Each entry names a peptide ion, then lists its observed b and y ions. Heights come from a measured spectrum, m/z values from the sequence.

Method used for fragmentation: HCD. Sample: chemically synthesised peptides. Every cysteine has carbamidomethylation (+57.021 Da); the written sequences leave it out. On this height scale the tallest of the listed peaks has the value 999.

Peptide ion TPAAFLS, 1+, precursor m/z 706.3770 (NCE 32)
- 199.108=240 (b2)
- 219.134=90 (y2)
- 270.145=659 (b3)
- 341.182=999 (b4)
- 488.250=599 (b5)
- 601.334=150 (b6)
- 605.329=60 (y6)

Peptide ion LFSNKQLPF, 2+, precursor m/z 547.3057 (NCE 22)
- 166.086=40 (y1)
- 261.160=200 (b2)
- 263.139=999 (y2)
- 348.192=30 (b3)
- 376.223=50 (y3)
- 416.240=10 (b7 2+)
- 417.229=20 (y7 2+)
- 464.766=80 (b8 2+)
- 490.764=50 (y8 2+)
- 590.330=10 (b5)
- 632.377=30 (y5)
- 718.388=70 (b6)
- 746.420=30 (y6)
- 831.472=839 (b7)
- 833.452=490 (y7)
- 980.520=50 (y8)

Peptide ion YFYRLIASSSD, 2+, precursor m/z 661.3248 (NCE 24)
- 134.045=120 (y1)
- 221.077=869 (y2)
- 308.109=420 (y3)
- 311.139=240 (b2)
- 395.141=320 (y4)
- 428.739=60 (b6 2+)
- 464.258=110 (b7 2+)
- 466.178=450 (y5)
- 507.774=100 (b8 2+)
- 551.290=40 (b9 2+)
- 579.262=80 (y6)
- 594.806=60 (b10 2+)
- 630.303=100 (b4)
- 692.346=200 (y7)
- 743.388=170 (b5)
- 848.447=80 (y8)
- 856.472=999 (b6)
- 927.509=909 (b7)
- 1011.511=400 (y9)
- 1014.541=579 (b8)
- 1101.573=519 (b9)
- 1158.579=60 (y10)
- 1188.605=80 (b10)

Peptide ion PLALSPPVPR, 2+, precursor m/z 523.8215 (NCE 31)
- 175.119=20 (y1)
- 211.144=500 (b2)
- 272.172=60 (y2)
- 282.181=589 (b3)
- 283.176=90 (y5 2+)
- 326.692=10 (y6 2+)
- 395.265=100 (b4)
- 468.293=70 (y4)
- 482.297=110 (b5)
- 565.346=799 (y5)
- 652.378=709 (y6)
- 765.462=400 (y7)
- 775.471=10 (b8)
- 836.499=999 (y8)
- 949.583=210 (y9)

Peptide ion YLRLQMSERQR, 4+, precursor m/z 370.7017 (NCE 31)
- 175.119=80 (y1)
- 230.143=40 (y3 2+)
- 303.178=20 (y2)
- 338.180=50 (y5 2+)
- 401.884=250 (y9 3+)
- 403.701=80 (y6 2+)
- 433.256=20 (b3)
- 439.579=999 (y10 3+)
- 467.730=30 (y7 2+)
- 524.272=80 (y8 2+)

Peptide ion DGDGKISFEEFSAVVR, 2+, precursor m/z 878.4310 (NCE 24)
- 175.119=110 (y1)
- 274.187=70 (y2)
- 288.083=40 (b3)
- 345.104=80 (b4)
- 373.256=50 (y3)
- 444.293=50 (y4)
- 473.199=290 (b5)
- 531.325=80 (y5)
- 586.283=649 (b6)
- 673.315=160 (b7)
- 678.393=140 (y6)
- 692.307=10 (b13 2+)
- 706.383=80 (y12 2+)
- 734.893=450 (y13 2+)
- 792.407=80 (y14 2+)
- 807.436=160 (y7)
- 820.384=90 (b8)
- 820.918=599 (y15 2+)
- 936.479=260 (y8)
- 949.426=50 (b9)
- 1078.469=50 (b10)
- 1083.547=240 (y9)
- 1170.579=999 (y10)
- 1225.537=30 (b11)
- 1283.663=509 (y11)
- 1312.569=20 (b12)
- 1383.606=10 (b13)
- 1468.779=10 (y13)
- 1482.675=30 (b14)
- 1581.743=40 (b15)

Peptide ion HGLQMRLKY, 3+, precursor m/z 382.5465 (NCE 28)
- 182.081=789 (y1)
- 195.088=350 (b2)
- 218.619=20 (b4 2+)
- 308.172=140 (b3)
- 310.176=90 (y2)
- 362.190=430 (b6 2+)
- 418.732=240 (b7 2+)
- 419.734=90 (y6 2+)
- 423.260=80 (y3)
- 436.230=160 (b4)
- 476.276=50 (y7 2+)
- 482.779=999 (b8 2+)
- 504.787=290 (y8 2+)
- 567.271=30 (b5)
- 579.361=50 (y4)
- 710.402=150 (y5)
- 838.460=170 (y6)

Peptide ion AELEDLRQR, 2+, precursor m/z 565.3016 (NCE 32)
- 175.119=260 (y1)
- 201.087=410 (b2)
- 286.685=999 (y4 2+)
- 303.178=100 (y2)
- 314.171=90 (b3)
- 344.198=210 (y5 2+)
- 408.720=60 (y6 2+)
- 443.214=20 (b4)
- 459.279=30 (y3)
- 465.262=809 (y7 2+)
- 529.783=110 (y8 2+)
- 558.241=60 (b5)
- 572.363=130 (y4)
- 687.390=70 (y5)
- 816.432=60 (y6)
- 827.426=110 (b7)
- 929.516=50 (y7)
- 955.484=80 (b8)